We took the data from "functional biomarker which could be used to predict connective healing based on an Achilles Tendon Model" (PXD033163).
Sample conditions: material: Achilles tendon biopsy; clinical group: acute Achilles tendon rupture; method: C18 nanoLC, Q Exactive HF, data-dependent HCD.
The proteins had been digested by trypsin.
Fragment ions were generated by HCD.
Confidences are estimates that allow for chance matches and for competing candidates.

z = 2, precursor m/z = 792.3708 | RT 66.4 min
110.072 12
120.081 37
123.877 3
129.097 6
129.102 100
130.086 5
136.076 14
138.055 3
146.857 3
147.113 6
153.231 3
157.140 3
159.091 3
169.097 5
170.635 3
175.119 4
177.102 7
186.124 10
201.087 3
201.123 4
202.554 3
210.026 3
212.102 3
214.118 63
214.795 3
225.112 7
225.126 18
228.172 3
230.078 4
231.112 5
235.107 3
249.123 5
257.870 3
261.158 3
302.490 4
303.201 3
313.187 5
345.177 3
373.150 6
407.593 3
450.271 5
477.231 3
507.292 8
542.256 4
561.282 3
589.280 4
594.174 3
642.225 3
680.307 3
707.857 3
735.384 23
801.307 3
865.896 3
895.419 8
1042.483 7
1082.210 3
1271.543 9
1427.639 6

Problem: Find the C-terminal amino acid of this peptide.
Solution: K = lysine.

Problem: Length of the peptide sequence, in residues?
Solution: 14 amino acid residues.

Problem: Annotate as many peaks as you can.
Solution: immonium F = 120.081, a1 = 129.102, y1-NH3 = 130.086, y1 = 147.113, a2 = 186.124, b2 = 214.118, y2-H2O = 228.172, ND internal = 230.078, y3 = 303.201, b3 = 313.187, y4 = 450.271, y5 = 507.292, b5 = 542.256, PMGFGV internal = 589.280, y7 = 735.384, y8 = 895.419, y9 = 1042.483, y11 = 1271.543, y13 = 1427.639

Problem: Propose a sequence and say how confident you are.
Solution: [Carbamidomethyl]-VGVNDFC[Carbamidomethyl]PMGFGVK
Assignment confidence: 90%

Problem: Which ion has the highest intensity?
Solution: The peak at m/z 129.102 is assigned to a1, which represents the first residue (V), charge 1+, minus CO.

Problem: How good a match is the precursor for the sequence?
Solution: Theoretical m/z 792.3709; mass error -0.1 ppm.

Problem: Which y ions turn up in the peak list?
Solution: y1, y3, y4, y5, y7, y8, y9, y11 and y13.